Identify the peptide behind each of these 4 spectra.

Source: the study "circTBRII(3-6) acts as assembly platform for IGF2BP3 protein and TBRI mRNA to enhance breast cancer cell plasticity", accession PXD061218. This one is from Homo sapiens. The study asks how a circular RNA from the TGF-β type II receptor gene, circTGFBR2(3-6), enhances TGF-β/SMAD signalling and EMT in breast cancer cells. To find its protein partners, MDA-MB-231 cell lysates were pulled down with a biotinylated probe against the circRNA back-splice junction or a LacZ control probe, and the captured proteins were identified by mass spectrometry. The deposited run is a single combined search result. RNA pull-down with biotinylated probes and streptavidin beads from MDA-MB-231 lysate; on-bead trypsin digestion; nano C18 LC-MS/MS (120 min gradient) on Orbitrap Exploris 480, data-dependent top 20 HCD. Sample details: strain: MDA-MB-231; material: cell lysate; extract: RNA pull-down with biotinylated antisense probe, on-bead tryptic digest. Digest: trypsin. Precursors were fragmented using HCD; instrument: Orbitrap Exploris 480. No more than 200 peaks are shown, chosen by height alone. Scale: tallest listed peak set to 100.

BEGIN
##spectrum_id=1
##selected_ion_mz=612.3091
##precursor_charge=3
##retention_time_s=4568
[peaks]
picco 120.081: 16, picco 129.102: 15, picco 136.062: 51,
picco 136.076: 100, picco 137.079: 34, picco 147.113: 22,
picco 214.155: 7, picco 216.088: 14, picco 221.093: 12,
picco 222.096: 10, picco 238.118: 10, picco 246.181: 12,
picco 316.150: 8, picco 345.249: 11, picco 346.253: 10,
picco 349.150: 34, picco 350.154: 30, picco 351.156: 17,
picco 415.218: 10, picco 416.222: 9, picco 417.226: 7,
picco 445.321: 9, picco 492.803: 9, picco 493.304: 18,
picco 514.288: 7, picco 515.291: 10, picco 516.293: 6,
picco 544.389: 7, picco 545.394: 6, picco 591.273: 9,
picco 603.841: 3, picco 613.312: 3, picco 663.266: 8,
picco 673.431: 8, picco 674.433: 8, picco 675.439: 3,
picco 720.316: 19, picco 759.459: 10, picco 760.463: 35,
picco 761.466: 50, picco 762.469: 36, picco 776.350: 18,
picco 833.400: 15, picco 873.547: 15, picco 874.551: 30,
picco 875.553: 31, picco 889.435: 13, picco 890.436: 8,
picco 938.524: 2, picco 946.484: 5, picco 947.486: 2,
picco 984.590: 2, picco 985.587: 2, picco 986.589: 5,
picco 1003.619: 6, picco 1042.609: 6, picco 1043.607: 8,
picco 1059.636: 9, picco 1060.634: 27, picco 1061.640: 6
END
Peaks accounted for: 147.113 y_1 | 591.273 y_5 | 720.316 y_6 | 833.400 y_7 | 946.484 y_8 | 663.266 b_5 | 776.350 b_6 | 889.435 b_7 | 129.102 y_1-H2O | 938.524 b_8-CH4SO | 890.436 b_7 M+1 | 947.486 y_8 M+1
Best hit: KM[Oxidation]EEEILLLEDQNSK
Estimated probability: 99%
From protein: Myosin-10 (MYH10, P35580)

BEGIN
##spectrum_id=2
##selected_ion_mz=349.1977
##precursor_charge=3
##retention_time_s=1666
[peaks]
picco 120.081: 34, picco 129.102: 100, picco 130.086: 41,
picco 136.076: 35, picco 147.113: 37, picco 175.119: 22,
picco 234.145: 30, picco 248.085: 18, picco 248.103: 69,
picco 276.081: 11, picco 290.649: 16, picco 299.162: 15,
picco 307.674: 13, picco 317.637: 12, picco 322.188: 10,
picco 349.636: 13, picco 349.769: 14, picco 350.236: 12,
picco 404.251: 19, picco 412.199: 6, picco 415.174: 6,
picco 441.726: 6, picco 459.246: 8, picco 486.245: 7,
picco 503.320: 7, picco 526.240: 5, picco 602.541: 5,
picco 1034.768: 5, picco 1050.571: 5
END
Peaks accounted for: 147.113 y_1 | 234.145 y_2 | 404.251 y_4 | 503.320 y_5 | 459.246 y_8++ | 129.102 y_1-H2O | 130.086 y_1-NH3 | 412.199 b_3-NH3 | 526.240 b_4-NH3 | 441.726 b_8-NH3++ | 415.174 internal YHN | 136.076 imm. Y
Best hit: KYHNVGLSK
Estimated probability: 99%
From protein: Heterogeneous nuclear ribonucleoprotein D0 (HNRNPD, Q14103)

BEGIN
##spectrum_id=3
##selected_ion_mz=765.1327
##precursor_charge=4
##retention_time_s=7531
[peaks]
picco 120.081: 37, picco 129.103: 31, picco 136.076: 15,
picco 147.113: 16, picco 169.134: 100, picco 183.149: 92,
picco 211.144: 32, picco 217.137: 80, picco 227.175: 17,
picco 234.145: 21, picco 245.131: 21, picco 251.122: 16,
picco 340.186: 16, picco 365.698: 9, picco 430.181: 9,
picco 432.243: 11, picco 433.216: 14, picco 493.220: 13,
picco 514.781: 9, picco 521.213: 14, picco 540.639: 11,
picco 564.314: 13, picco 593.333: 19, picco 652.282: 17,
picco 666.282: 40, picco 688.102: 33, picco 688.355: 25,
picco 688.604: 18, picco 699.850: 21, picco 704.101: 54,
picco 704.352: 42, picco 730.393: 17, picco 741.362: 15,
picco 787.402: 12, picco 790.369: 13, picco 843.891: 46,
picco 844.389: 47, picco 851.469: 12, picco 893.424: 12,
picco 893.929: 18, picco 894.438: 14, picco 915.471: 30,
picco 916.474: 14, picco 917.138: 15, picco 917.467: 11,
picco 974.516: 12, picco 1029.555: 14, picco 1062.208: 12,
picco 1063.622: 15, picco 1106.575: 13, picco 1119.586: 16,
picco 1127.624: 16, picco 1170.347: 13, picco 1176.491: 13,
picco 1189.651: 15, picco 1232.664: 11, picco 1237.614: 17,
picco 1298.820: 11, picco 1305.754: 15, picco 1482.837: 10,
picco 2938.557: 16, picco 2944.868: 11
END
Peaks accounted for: 147.113 y_1 | 234.145 y_2 | 593.333 y_5 | 730.393 y_6 | 365.698 y_6++ | 915.471 y_8 | 514.781 y_9++ | 1127.624 y_10 | 564.314 y_10++ | 1482.837 y_13 | 540.639 y_14+++ | 1106.575 y_19++ | 1237.614 y_21++ | 704.101 y_24++++ | 245.131 b_2 | 129.103 y_1-H2O | 851.469 y_8-CH4SO | 1063.622 y_10-CH4SO | 1305.754 y_12-CH4SO | 217.137 a_2 | 340.186 internal PLE | 120.081 imm. F | 704.352 y_24++++ M+1 | 916.474 y_8 M+1
Best hit: IMPLEDM[Oxidation]NEFTTHILEVINAHM[Oxidation]VLSK
Estimated probability: 90%
From protein: Replication protein A 32 kDa subunit (RPA2, P15927)

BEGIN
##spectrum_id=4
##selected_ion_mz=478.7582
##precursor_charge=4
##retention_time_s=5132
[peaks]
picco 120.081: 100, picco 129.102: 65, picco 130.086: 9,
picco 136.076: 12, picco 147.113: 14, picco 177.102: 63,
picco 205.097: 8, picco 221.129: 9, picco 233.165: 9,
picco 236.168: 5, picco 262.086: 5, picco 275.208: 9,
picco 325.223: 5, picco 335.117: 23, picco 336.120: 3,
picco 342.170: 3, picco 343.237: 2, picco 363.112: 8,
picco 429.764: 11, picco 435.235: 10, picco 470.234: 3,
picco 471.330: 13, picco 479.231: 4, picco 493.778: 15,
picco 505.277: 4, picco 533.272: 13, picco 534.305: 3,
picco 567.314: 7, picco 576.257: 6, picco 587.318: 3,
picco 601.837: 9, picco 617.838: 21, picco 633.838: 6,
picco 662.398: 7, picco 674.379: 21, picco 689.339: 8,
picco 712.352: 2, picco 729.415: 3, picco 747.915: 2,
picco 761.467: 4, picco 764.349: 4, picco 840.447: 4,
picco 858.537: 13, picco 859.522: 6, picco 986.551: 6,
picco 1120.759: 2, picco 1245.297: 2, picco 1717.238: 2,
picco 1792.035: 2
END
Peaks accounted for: 435.235 y_3 | 534.305 y_4 | 662.398 y_5 | 761.467 y_6 | 429.764 y_7++ | 633.838 y_11++ | 533.272 b_5 | 601.837 y_11-CH4SO++ | 505.277 a_5 | 262.086 internal GM[Oxidation]G | 325.223 internal PVK | 120.081 imm. F | 136.076 imm. Y
Best hit: KFGEAIGM[Oxidation]GFPVKVPYR
Estimated probability: 90%
From protein: General transcription factor II-I (GTF2I, P78347)